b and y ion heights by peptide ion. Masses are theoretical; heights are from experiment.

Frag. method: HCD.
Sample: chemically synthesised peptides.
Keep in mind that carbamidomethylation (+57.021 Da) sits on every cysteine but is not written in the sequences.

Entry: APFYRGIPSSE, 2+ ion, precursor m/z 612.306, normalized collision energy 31
148.060 27 y1
169.097 16 b2
235.092 45 y2
316.166 5 b3
322.124 9 y3
403.221 8 b7^2
419.177 99 y4
451.748 6 b8^2
495.264 3 b9^2
532.261 2 y5
538.780 2 b10^2
576.788 25 y10^2
635.330 5 b5
692.352 8 b6
745.384 5 y7
805.436 100 b7
908.447 22 y8
989.520 19 b9
1055.516 32 y9
1076.552 8 b10
1152.568 5 y10

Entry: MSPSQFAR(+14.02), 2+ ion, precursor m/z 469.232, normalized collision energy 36
189.135 38 y1
219.080 9 b2
260.172 11 y2
360.195 28 y6^2
407.240 22 y3
535.299 33 y4
622.331 100 y5
719.383 64 y6
806.416 18 y7

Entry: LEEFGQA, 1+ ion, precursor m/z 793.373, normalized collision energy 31
218.114 16 y2
243.134 100 b2
275.135 15 y3
372.177 99 b3
422.203 11 y4
519.245 13 b4
576.266 6 b5
704.325 6 b6

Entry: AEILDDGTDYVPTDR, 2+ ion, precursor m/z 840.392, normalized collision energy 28
175.119 8 y1
201.087 32 b2
290.146 1 y2
314.171 37 b3
391.194 2 y3
427.255 5 b4
488.246 100 y4
542.282 3 b5
587.315 12 y5
657.309 2 b6
683.810 2 y12^2
740.352 2 y13^2
750.378 11 y6
865.405 10 y7
930.405 2 b9
966.453 6 y8
1023.474 17 y9
1093.468 2 b10
1138.501 15 y10
1192.537 2 b11
1253.528 31 y11
1366.612 15 y12
1479.696 2 y13

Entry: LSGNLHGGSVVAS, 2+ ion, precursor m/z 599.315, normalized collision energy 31
106.050 27 y1
177.087 80 y2
201.123 14 b2
258.145 11 b3
276.155 10 y3
372.188 5 b4
412.206 7 b9^2
461.741 23 b10^2
511.275 11 b11^2
546.793 3 b12^2
576.299 2 y7
622.331 16 b6
679.352 8 b7
713.358 3 y8
736.374 6 b8
823.406 30 b9
922.474 100 b10
997.506 7 y11
1021.543 75 b11
1084.538 6 y12
1092.580 6 b12

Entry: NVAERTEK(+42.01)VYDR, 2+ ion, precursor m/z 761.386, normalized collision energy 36
175.119 100 y1
214.119 32 b2
285.156 14 b3
290.146 8 y2
453.209 15 y3
485.751 6 b8^2
552.278 10 y4
554.791 35 y8^2
570.299 10 b5
619.312 5 y9^2
654.831 5 y10^2
704.365 5 y11^2
722.383 23 y5
800.390 25 b7
851.426 14 y6
952.473 35 y7
970.495 23 b8
1069.564 22 b9
1232.627 10 b10
1347.654 55 b11

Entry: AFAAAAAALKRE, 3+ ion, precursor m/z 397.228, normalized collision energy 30
148.060 2 y1
219.113 70 b2
273.174 4 y4^2
290.150 20 b3
304.162 11 y2
308.692 15 y5^2
344.211 41 y6^2
361.187 4 b4
379.730 65 y7^2
415.248 89 y8^2
432.257 28 y3
450.767 80 y9^2
486.285 91 y10^2
545.341 41 y4
559.819 7 y11^2
616.378 87 y5
687.415 100 y6
758.452 74 y7
829.489 50 y8
900.526 11 y9

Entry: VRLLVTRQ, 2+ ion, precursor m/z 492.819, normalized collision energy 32
147.076 100 y1
256.177 23 b2
404.225 19 y3
419.785 54 b7^2
443.285 29 y7^2
503.294 21 y4
581.413 27 b5
616.378 34 y5
729.462 75 y6